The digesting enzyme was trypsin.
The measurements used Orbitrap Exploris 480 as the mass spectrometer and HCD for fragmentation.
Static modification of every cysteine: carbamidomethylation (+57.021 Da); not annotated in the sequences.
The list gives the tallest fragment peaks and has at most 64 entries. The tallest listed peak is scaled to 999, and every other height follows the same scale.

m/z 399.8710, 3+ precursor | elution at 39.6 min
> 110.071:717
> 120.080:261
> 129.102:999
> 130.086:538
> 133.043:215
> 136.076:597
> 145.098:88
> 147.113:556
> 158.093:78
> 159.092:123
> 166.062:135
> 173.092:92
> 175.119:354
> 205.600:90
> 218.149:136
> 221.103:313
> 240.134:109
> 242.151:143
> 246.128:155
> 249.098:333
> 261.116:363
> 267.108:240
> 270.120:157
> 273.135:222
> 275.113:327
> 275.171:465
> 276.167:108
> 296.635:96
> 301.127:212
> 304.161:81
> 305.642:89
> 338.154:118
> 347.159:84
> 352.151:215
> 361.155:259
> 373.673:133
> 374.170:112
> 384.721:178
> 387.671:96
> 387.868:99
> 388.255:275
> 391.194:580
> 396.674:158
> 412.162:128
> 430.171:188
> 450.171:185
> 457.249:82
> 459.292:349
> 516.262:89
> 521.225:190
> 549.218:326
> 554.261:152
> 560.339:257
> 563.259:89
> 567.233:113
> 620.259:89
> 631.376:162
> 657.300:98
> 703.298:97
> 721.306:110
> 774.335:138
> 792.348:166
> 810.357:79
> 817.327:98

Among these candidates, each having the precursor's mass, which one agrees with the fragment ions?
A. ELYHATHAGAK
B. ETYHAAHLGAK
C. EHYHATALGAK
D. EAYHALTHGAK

Chosen: C (EHYHATALGAK). b and y ion matches: 3 for A, 5 for B, 12 for C and 3 for D.

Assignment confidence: 99%
Peak annotations: 129.102: y1-H2O; 110.071: imm(H); 136.076: imm(Y); 147.113: y1; 130.086: y1-NH3; 275.171: y3; 459.292: y5; 249.098: b2-H2O; 275.113: b4-H2O(2+); 549.218: b4-H2O; 388.255: y4; 361.155: b6-H2O(2+); 560.339: y6; 267.108: b2; 273.135: HY-CO internal; 301.127: HY internal; 430.171: b3; 384.721: y8(2+); 792.348: b7-H2O; 631.376: y7; 396.674: b7-H2O(2+); 242.151: ALG internal; 218.149: y2; 412.162: b3-H2O; 567.233: b4; 721.306: b6-H2O; 173.092: AT internal; 620.259: b5-H2O; 145.098: AT-CO internal; 457.249: y9-H2O(2+); 810.357: b7